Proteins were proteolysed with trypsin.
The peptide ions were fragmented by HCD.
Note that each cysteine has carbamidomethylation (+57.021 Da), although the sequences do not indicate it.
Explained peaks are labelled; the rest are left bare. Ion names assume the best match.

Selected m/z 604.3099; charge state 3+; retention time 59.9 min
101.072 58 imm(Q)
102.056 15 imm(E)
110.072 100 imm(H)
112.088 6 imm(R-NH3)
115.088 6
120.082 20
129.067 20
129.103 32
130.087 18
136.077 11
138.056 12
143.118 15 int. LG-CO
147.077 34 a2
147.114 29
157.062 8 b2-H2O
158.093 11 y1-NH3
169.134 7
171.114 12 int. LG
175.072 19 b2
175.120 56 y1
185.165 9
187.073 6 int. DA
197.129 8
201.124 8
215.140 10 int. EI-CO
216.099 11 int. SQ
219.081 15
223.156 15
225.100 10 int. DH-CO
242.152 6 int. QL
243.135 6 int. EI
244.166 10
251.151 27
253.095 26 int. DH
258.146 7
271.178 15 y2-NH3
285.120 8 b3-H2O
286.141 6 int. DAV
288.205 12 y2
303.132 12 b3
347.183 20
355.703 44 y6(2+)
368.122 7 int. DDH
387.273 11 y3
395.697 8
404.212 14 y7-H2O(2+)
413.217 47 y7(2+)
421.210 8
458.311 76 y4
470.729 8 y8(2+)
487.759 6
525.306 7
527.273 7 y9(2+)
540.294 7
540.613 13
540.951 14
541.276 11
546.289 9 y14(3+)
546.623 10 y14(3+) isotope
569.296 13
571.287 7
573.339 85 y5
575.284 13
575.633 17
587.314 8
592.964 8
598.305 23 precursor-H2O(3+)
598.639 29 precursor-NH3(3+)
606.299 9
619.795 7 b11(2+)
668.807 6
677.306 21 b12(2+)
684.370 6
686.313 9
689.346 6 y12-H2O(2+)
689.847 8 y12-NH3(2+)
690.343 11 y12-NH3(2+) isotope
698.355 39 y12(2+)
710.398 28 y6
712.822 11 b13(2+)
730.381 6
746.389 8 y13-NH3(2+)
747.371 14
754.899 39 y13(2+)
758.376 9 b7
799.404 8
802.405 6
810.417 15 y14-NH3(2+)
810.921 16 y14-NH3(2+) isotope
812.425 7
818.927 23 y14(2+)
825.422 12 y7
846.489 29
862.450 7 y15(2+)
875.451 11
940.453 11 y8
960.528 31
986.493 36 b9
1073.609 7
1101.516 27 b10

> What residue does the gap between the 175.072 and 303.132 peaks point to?
With a residue mass of 128.059, glutamine (Q) matches the gap of 128.060.

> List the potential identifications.
SSQLGREIDDHDAVLR
Match confidence: firm